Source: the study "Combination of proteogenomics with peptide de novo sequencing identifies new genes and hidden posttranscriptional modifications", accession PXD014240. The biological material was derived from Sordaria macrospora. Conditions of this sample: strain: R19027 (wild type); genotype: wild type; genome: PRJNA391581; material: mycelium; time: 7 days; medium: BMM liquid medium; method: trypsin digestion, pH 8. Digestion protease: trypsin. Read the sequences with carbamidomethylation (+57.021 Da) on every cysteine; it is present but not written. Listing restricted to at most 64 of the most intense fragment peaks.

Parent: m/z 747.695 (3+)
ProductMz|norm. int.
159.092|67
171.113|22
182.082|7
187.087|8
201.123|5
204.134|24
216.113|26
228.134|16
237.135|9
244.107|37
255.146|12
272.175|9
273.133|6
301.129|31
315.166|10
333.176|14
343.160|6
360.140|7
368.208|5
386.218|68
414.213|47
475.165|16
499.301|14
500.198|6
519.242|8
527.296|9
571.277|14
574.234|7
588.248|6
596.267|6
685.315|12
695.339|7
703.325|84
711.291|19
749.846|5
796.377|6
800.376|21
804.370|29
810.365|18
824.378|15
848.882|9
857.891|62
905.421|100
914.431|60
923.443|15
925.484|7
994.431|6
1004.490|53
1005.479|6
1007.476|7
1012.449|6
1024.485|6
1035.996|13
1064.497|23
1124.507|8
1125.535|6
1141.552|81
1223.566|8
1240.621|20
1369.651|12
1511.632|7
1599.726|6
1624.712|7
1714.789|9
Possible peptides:
- LGGWIDTEEVHVTTPSGEEGK 99%
Modifications: none
Molecular formula: C97H149N25O36
Intensity explained: 84%
Backbone bonds with an ion: 17 of 20
Taxon: Sordaria macrospora
Observed mass: 2240.063 Da
Residues the ladder does not order: P15-S16, G17-E18, G20-K21
Fragment annotation: 905.42 [y9+] | 703.33 [y7+] | 1141.55 [y11+] | 386.22 [a4+] | 159.09 [imm. W] | 857.89 [y16++] | 914.43 [y17++] | 1004.49 [y10+] | 414.21 [b4+] | 244.11 [int GW] | 301.13 [int GGW] | 804.37 [y8+] | 216.11 [int GW-CO] | 204.13 [y2+] | 1064.50 [y20++] | 171.11 [b2+] | 800.38 [y15++] | 1240.62 [y12+] | 475.17 [int DTEE] | 228.13 [b3+] | 571.28 [y11++] | 499.30 [a5+] | 333.18 [y3+] | 1036.00 [y19++] | 1369.65 [y13+] | 685.32 [y7-H2O+] | 315.17 [y3-H2O+] | 1714.79 [y16+] | 237.14 [int VH] | 848.88 [y16-H2O++] | 527.30 [b5+] | 1124.51 [y11-NH3+] | 519.24 [y5+] | 1007.48 [y18++] | 360.14 [int TEE] | 500.20 [int PSGEE] | 1599.73 [y15+] | 343.16 [y7-H2O++] | 749.85 [y14++] | 201.12 [int VT]